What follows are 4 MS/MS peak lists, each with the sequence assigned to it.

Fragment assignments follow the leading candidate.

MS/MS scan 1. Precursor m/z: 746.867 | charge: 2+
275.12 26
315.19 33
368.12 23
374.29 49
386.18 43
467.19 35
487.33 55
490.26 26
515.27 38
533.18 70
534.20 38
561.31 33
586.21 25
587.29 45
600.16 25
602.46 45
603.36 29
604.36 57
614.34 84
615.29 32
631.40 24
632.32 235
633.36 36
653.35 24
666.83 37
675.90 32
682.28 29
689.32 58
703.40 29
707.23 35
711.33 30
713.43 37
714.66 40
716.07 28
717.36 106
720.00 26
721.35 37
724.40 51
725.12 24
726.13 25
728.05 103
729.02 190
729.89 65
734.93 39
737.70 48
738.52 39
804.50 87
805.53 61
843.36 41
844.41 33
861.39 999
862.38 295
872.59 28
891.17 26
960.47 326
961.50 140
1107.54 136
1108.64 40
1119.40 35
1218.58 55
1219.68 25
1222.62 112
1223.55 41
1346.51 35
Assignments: 275.12 y_2 +QK | 374.29 y_3 +V | 487.33 y_4 +L | 602.46 y_5 +D | 717.36 y_6 +D | 804.50 y_7 +S | 861.39 y_8 +G | 960.47 y_9 +V | 1107.54 y_10 +F | 1222.62 y_11 +D | 675.90 y_13²⁺ +GA | 711.33 y_14²⁺ +A | 386.18 b_5 | 533.18 b_6 +F | 632.32 b_7 +V | 689.32 b_8 +G | 1119.40 b_12 | 1218.58 b_13 +V | 843.36 y_8-H2O | 368.12 b_5-H2O | 515.27 b_6-H2O | 614.34 b_7-H2O | 604.36 a_7 | 615.29 b_7-H2O iso1 | 633.36 b_7 iso1 | 862.38 y_8 iso1 | 961.50 y_9 iso1 | 1108.64 y_10 iso1 | 1219.68 b_13 iso1 | 1223.55 y_11 iso1
Peptide: AAGADFVGSDDLVQK
Confidence: 0.99
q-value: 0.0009
Stretches of unproven order: G3-A4, Q14-K15

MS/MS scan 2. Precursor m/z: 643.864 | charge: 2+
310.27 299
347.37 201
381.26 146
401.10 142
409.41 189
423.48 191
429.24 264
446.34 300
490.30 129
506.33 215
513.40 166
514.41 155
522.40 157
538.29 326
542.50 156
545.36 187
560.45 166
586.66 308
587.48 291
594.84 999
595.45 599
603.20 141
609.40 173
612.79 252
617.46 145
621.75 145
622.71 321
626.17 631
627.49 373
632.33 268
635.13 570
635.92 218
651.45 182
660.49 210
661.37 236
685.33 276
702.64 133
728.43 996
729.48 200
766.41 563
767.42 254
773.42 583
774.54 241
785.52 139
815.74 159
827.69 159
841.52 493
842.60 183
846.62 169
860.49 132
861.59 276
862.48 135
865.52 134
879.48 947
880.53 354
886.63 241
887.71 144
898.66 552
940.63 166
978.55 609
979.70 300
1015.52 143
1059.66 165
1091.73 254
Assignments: 347.37 y_3 +ISK | 446.34 y_4 +V | 545.36 y_5 +V | 773.42 y_7 +DL | 886.63 y_8 +L | 1015.52 y_9 +E | 401.10 b_4 | 841.52 b_8 | 940.63 b_9 +V | 429.24 y_4-NH3 | 635.13 precursor-H2O²⁺ | 774.54 y_7 iso1 | 842.60 b_8 iso1 | 887.71 y_8 iso1
Peptide: VGDELDLVVISK
Confidence: 0.85
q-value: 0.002
Stretches of unproven order: V1-D3, D6-L7, I10-K12

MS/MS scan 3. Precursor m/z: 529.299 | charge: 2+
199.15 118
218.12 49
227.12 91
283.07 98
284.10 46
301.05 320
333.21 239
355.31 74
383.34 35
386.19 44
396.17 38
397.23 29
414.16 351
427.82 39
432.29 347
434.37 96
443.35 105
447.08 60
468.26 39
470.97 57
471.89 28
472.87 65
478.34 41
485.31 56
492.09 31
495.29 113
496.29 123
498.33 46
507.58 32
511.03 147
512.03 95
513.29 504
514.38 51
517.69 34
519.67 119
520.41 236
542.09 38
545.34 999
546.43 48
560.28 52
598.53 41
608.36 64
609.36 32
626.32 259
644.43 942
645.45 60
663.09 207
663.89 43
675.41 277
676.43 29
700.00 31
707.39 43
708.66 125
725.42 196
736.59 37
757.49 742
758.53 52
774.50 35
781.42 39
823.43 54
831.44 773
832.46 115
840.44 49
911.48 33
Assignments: 218.12 y_2 +AK | 333.21 y_3 +D | 432.29 y_4 +V | 545.34 y_5 +I | 644.43 y_6 +V | 757.49 y_7 +L | 443.35 y_8²⁺ +Q | 301.05 b_3 +DGQ | 414.16 b_4 +L | 513.29 b_5 +V | 626.32 b_6 +I | 725.42 b_7 +V | 840.44 b_8 +D | 911.48 b_9 +A | 434.37 y_8-H2O²⁺ | 283.07 b_3-H2O | 396.17 b_4-H2O | 495.29 b_5-H2O | 496.29 b_5-NH3 | 608.36 b_6-H2O | 707.39 b_7-H2O | 823.43 b_8-NH3 | 386.19 a_4 | 485.31 a_5 | 520.41 precursor-H2O²⁺ | 514.38 b_5 iso1 | 546.43 y_5 iso1 | 645.45 y_6 iso1 | 758.53 y_7 iso1
Peptide: DGQLVIVDAK
Confidence: 0.99
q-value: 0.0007
Stretches of unproven order: D1-G2

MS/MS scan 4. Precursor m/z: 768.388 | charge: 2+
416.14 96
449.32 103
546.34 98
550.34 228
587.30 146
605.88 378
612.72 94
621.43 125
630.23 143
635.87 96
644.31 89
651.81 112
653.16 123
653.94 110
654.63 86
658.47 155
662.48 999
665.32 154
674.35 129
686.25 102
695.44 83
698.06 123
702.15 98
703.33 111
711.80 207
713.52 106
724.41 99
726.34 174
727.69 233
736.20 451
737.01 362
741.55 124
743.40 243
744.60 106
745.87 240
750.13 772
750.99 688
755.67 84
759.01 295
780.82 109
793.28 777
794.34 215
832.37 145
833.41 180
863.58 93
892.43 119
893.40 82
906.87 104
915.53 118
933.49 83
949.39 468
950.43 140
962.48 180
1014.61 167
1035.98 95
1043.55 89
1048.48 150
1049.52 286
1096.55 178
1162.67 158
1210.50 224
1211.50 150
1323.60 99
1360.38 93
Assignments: 449.32 y_4 | 550.34 y_5 +T | 621.43 y_6 +A | 736.20 y_7 +D | 793.28 y_8 +G | 892.43 y_9 +V | 949.39 y_10 +G | 1096.55 y_11 +M[Oxidation] | 1210.50 y_12 +N | 605.88 y_12²⁺ | 1323.60 y_13 +L | 662.48 y_13²⁺ | 711.80 y_14²⁺ +V | 587.30 b_5 | 644.31 b_6 +G | 743.40 b_7 +V | 915.53 b_9 +GD | 726.34 b_7-NH3 | 744.60 b_7 iso1 | 794.34 y_8 iso1 | 893.40 y_9 iso1 | 950.43 y_10 iso1 | 1211.50 y_12 iso1
Peptide: IVLNM[Oxidation]GVGDATTNSK
Confidence: 0.99
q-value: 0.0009
Stretches of unproven order: T12-K15

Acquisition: The peptides result from digestion with trypsin. The mass spectrometer used was LTQ Orbitrap Velos, with CID as the fragmentation method. Expect fragment mass errors of up to 0.5 m/z.